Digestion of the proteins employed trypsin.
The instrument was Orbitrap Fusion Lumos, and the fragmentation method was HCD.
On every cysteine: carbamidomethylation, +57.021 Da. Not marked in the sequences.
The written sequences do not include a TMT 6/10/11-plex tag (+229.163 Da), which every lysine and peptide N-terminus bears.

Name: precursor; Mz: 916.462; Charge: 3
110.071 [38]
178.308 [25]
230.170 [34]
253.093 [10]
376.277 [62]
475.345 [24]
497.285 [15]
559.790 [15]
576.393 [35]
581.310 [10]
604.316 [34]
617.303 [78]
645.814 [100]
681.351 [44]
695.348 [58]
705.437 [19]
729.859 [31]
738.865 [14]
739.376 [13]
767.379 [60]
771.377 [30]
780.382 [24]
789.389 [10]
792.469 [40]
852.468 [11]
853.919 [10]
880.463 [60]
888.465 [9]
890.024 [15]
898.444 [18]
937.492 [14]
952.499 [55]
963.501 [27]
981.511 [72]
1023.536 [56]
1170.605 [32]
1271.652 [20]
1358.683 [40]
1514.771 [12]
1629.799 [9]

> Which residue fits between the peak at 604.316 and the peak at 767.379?
A residue mass of 163.063, that of tyrosine (Y), matches the observed gap of 163.063.

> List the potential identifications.
TSGEYLTHN[Deamidated]GVSTFACSETVK (99%)

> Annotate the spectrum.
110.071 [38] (H immonium)
178.308 [25] (?)
230.170 [34] (tag ion)
253.093 [10] (HN[Deamidated] internal)
376.277 [62] (y1)
475.345 [24] (y2)
497.285 [15] (?)
559.790 [15] (b8++)
576.393 [35] (y3)
581.310 [10] (?)
604.316 [34] (b4)
617.303 [78] (b9++)
645.814 [100] (b10++)
681.351 [44] (?)
695.348 [58] (b11++)
705.437 [19] (y4)
729.859 [31] (b12-H2O++)
738.865 [14] (b12++)
739.376 [13] (?)
767.379 [60] (b5)
771.377 [30] (?)
780.382 [24] (b13-H2O++)
789.389 [10] (b13++)
792.469 [40] (y5)
852.468 [11] (a6)
853.919 [10] (b14-H2O++)
880.463 [60] (b6)
888.465 [9] (?)
890.024 [15] (?)
898.444 [18] (b15++)
937.492 [14] (?)
952.499 [55] (y6)
963.501 [27] (b7-H2O)
981.511 [72] (b7)
1023.536 [56] (y7)
1170.605 [32] (y8)
1271.652 [20] (y9)
1358.683 [40] (y10)
1514.771 [12] (y12)
1629.799 [9] (y13)

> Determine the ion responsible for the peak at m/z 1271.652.
At m/z 1271.652 the ion is y9, which denotes the last 9 residues (TFACSETVK), charge 1+.

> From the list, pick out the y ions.
y1, y2, y3, y4, y5, y6, y7, y8, y9, y10, y12 and y13.

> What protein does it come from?
2,3-bisphosphoglycerate-independent phosphoglycerate mutase 1 (PGM1, O04499), residues 340 to 360.

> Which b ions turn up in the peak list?
b4, b5, b6, b7, b8, b9, b10, b11, b12, b13 and b15.